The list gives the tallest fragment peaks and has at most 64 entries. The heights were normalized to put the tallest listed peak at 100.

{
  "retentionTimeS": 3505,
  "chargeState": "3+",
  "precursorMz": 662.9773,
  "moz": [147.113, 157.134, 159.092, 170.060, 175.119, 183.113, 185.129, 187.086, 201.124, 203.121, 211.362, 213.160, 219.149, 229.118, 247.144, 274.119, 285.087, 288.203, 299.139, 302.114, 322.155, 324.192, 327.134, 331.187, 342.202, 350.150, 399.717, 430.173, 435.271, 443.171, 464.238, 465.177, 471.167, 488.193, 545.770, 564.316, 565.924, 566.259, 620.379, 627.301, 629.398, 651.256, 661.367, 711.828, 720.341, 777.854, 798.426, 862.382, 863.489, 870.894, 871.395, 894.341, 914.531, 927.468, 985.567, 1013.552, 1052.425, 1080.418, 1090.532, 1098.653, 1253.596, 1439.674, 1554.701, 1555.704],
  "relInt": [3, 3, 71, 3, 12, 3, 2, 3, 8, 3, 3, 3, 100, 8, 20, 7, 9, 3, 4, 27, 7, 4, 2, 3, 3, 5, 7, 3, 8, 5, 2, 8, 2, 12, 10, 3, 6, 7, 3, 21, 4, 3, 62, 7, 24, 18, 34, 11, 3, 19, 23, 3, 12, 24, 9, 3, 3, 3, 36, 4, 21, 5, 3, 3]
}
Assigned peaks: 219.149 -> a2; 159.092 -> imm. W; 661.367 -> y5; 1090.532 -> y8; 798.426 -> y6; 302.114 -> int(WD); 927.468 -> y7; 720.341 -> y10++; 871.395 -> y12++ isotope; 1253.596 -> y9; 627.301 -> y9++; 247.144 -> b2; 870.894 -> y12++; 777.854 -> y11++; 175.119 -> y1; 488.193 -> int(WDW); 862.382 -> y12-NH3++; 545.770 -> y8++; 465.177 -> int(DWY); 435.271 -> y3; 322.155 -> int(WY-CO); 399.717 -> y6++; 274.119 -> int(WD-CO); 711.828 -> y10-NH3++; 350.150 -> int(WY); 1439.674 -> y10; 299.139 -> int(YY-CO); 288.203 -> y2; 1555.704 -> y11 isotope; 430.173 -> int(YEH); 1554.701 -> y11; 331.187 -> y5++; 651.256 -> int(WDWY); 564.316 -> y4; 464.238 -> y7++; 327.134 -> int(YY)
Interpretation: FVWDWYYEHPEFIR, secure
Elemental formula: C100H123N21O23; Calculated mass: 1985.9101 Da; Mass error: +0.0 ppm; Explained intensity: 84%; Backbone bonds with an ion: 12 of 13

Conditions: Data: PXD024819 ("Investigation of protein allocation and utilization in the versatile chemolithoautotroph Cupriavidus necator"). Taxon: Cupriavidus necator H16. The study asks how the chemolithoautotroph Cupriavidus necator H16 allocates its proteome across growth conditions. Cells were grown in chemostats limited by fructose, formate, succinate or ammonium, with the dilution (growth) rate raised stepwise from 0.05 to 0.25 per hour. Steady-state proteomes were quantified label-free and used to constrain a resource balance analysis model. Recorded for this sample: strain: H16 (DSM 428); genome: GCA_000009285.2; material: whole cells; setting: chemostat steady state; medium: minimal medium, ammonium limitation (fructose carbon source); dilution rate: 0.20 per hour. Cleavage enzyme: trypsin. Measured on Q Exactive HF (HCD).